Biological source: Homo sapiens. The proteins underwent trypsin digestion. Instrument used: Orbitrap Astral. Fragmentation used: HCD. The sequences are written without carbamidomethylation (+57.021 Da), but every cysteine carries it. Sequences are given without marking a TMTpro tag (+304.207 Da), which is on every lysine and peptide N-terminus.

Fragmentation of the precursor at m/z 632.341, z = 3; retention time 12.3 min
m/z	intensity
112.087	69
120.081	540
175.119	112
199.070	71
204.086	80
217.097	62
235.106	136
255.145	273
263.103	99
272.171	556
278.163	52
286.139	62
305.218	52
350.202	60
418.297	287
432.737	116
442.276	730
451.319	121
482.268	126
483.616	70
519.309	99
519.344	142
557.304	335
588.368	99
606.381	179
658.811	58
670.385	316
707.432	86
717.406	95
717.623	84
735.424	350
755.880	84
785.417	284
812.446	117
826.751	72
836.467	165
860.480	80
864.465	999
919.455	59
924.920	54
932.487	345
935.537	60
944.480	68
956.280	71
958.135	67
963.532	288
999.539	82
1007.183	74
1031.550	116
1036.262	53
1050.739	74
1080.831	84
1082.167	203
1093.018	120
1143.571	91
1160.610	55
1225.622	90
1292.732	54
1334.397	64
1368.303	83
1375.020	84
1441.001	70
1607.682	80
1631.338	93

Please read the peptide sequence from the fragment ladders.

Since the precursor at m/z 632.341 has charge 3+, its neutral mass is 1894.001 Da.

y-ion series, C-terminus onward, starting at 19.018 (water plus a proton):
y1 175.119: +156.101 = R
y2 272.171: +97.052 = P
y4 442.276: +170.105 = possibly A + V, or G + L/I (order not shown)
y5 557.304: +115.028 = D
y6 670.385: +113.081 = L/I
y7 785.417: +115.032 = D
y8 932.487: +147.070 = F
y9 1031.550: +99.063 = V
y10 1160.610: +129.060 = E
Whole peptide (MH+) minus the last y ion: 734.40 = a gap of unknown composition

Take a proton (1.007) as the start and read the b series from the N-terminus:
b1 418.297: +417.290 = L/I with the terminal +304.21
b2 519.344: +101.047 = T
b3 606.381: +87.037 = S
b4 735.424: +129.043 = E
b5 864.465: +129.041 = E
b6 963.532: +99.067 = V
b8 1225.622: +262.090 = possibly D + F, or M + M (order not shown)

The steps fix LTSEEVFDLD[gap 170.105]PR, where a mass stands for residues that they leave open. Read L as L or I.

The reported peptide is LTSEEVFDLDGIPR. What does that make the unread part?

The gap of 170.105 is GI, calculated 170.106.
Calculated mass 1894.001 Da; observed 1894.001 Da.

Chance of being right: 99%
Fragment assignments: b5 = 864.465 | y4 = 442.276 | y2 = 272.171 | immonium F = 120.081 | b4 = 735.424 | y8 = 932.487 | y5 = 557.304 | y6 = 670.385 | b6 = 963.532 | b1 = 418.297 | y7 = 785.417 | y2-NH3 = 255.145 | b3 = 606.381 | a5 = 836.467 | b2 = 519.344 | internal-FD-CO = 235.106 | y9 = 1031.550 | y1 = 175.119 | internal-FD = 263.103 | b3-H2O = 588.368 | b4-H2O = 717.406 | y10-NH3 = 1143.571 | b8 = 1225.622 | immonium R-NH3 = 112.087 | internal-LDG = 286.139 | a6 = 935.537 | y10 = 1160.610